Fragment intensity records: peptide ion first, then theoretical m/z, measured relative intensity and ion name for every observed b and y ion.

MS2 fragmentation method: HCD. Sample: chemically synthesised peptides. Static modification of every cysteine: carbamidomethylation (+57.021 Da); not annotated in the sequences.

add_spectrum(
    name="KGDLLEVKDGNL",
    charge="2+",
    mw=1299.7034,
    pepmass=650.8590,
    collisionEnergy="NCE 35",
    mass=[132.102,186.124,246.145,301.151,303.166,414.235,418.193,499.779,500.787,527.319,528.290,546.288,585.312,586.812,645.357,656.361,755.430,774.399,883.525,887.483,998.552,1000.567,1055.573,1115.594,1169.616,1172.616],
    h=[29,26,19,93,5,60,5,24,2,55,38,100,50,12,57,62,83,50,21,33,10,10,7,7,2,26],
    assignment=["y1","b2","y2","b3","y3","b4","y4","b9++","y9++","b5","b10++","y5","b11++","y11++","y6","b6","b7","y7","b8","y8","b9","y9","b10","y10","b11","y11"]
)

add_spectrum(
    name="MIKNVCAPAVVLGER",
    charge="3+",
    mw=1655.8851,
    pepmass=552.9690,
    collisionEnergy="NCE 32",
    mass=[175.119,237.637,245.132,287.171,304.162,336.706,361.183,373.688,409.207,420.751,456.269,457.733,474.267,487.270,493.252,542.786,573.336,586.338,672.404,706.888,743.441,746.369,763.430,817.406,840.494,911.531,985.496,1071.562,1084.564,1170.630,1183.633,1284.673],
    h=[19,2,12,2,4,1,60,5,7,50,2,8,80,5,12,5,83,10,69,10,44,9,4,30,100,9,16,3,9,2,3,1],
    assignment=["y1","y4++","b2","y5++","y2","y6++","y3","b6++","b7++","y8++","y9++","b8++","y4","b4","b9++","b10++","y5","b5","y6","y13++","y7","b6","y14++","b7","y8","y9","b9","y10","b10","y11","b11","y12"]
)

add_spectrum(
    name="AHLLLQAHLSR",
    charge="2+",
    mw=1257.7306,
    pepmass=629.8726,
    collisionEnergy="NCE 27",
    mass=[175.119,209.103,262.151,322.187,375.235,412.741,435.271,512.294,525.825,548.355,583.331,594.354,676.414,711.390,747.451,824.474,884.510,937.558,997.594,1050.642,1084.626],
    h=[5,100,11,80,9,2,34,19,20,22,23,32,11,45,11,59,5,79,7,87,3],
    assignment=["y1","b2","y2","b3","y3","y7++","b4","y4","y9++","b5","y5","y10++","b6","y6","b7","y7","b8","y8","b9","y9","b10"]
)

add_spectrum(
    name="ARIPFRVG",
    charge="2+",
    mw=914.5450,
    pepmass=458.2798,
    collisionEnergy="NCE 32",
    mass=[175.108,219.645,228.146,288.169,331.209,341.230,344.711,371.230,420.764,422.761,438.282,478.277,575.330,585.351,688.414],
    h=[11,2,26,10,2,21,2,43,4,5,1,5,100,15,49],
    assignment=["y2","b4++","b2","y5++","y3","b3","y6++","b6++","b7++","y7++","b4","y4","y5","b5","y6"]
)

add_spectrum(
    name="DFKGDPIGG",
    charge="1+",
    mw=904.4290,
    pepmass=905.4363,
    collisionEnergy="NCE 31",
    mass=[343.198,448.219,458.225,563.246,643.341,773.383,790.409],
    h=[51,26,10,100,17,29,12],
    assignment=["y4","b4","y5","b5","y7","b7","y8"]
)

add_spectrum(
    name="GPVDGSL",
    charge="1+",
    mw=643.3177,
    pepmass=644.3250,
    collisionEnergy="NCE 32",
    mass=[132.102,155.081,219.134,254.150,276.155,369.177,391.182,426.198,513.230,587.304],
    h=[6,100,15,42,2,67,7,15,14,10],
    assignment=["y1","b2","y2","b3","y3","b4","y4","b5","b6","y6"]
)

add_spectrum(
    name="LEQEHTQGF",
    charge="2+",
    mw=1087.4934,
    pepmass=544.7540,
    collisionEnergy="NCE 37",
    mass=[166.086,223.108,243.134,351.166,371.193,500.235,589.273,637.294,718.315,738.342,846.374,866.400,923.422,975.417],
    h=[100,56,64,6,10,3,49,15,19,14,25,11,13,28],
    assignment=["y1","y2","b2","y3","b3","b4","y5","b5","y6","b6","y7","b7","b8","y8"]
)

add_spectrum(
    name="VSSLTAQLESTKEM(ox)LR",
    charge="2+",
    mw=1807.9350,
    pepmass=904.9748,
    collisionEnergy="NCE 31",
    mass=[175.119,187.108,274.140,435.238,488.271,559.309,564.281,661.343,687.367,692.376,711.867,768.409,793.424,811.925,855.441,880.456,1009.498,1122.582,1250.641,1321.678,1422.726],
    h=[33,12,12,23,9,12,20,25,24,26,37,20,26,23,28,71,91,100,58,48,32],
    assignment=["y1","b2","b3","y3","b5","b6","y4","y11++","b7","y5","y12++","y13++","y6","y14++","y15++","y7","y8","y9","y10","y11","y12"]
)

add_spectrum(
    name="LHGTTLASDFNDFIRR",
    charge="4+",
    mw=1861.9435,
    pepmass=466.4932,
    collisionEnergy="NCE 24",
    mass=[175.119,251.150,296.190,312.179,347.698,390.528,391.214,409.219,410.725,414.207,484.259,510.267,541.773,585.289,591.373,620.807,623.351,677.349,694.388],
    h=[2,4,5,2,1,3,1,1,4,2,33,20,29,100,3,76,24,3,5],
    assignment=["y1","b2","y4++","b6++","b7++","y9+++","b8++","b4","y6++","y10+++","y7++","b5","y8++","y9++","y4","y10++","b6","y11++","b7"]
)